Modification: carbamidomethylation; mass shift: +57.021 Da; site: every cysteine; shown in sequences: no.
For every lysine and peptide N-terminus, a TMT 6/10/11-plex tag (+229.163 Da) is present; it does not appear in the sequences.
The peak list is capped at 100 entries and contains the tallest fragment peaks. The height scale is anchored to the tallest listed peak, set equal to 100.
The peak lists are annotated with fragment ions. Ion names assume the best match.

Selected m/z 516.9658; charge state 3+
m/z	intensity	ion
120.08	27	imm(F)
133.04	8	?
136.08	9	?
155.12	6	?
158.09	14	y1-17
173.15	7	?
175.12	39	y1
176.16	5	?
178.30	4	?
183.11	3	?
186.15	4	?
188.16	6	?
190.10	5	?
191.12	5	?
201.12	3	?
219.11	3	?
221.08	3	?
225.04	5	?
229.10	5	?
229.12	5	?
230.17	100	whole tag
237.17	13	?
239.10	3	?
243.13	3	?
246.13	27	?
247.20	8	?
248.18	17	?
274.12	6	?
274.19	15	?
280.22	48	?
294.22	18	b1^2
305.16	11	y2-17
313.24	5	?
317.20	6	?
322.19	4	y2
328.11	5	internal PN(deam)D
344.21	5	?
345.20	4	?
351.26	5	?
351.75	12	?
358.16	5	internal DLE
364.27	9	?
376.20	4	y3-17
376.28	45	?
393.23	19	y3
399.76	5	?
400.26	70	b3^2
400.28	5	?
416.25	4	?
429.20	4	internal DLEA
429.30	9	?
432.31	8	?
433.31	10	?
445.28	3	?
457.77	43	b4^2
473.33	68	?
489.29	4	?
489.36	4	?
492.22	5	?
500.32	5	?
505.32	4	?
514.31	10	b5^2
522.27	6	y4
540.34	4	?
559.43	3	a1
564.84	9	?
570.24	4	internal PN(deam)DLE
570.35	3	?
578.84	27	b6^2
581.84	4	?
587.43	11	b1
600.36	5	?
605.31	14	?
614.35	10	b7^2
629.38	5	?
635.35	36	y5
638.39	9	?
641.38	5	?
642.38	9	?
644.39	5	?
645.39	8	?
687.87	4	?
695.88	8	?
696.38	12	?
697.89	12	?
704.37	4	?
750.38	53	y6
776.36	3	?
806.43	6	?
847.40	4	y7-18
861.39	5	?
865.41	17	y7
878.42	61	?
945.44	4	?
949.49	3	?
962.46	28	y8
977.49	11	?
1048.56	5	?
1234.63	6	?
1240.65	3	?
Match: KPN(deam)DLEAFR (prob. 0.99)
Mods: deamidation on N3
Elemental formula: C64[13C]8H115N15[15N]2O20
Mass error: +2.7 ppm
Explained intensity: 46%
Bond coverage: 8 of 8
Protein: Leucine-rich repeat LGI family member 3 (Lgi3, Q8K406)
Precursor neutral mass: 1547.876 Da

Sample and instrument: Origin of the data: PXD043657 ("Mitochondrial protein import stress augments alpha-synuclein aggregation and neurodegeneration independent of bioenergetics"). Organism of origin: Mus musculus. Conditions of this sample: material: spinal cord, Triton X-100 insoluble fraction; extract: 0.5% Triton X-100 insoluble fraction. Digestion was done with trypsin. Measured on Orbitrap Fusion Lumos.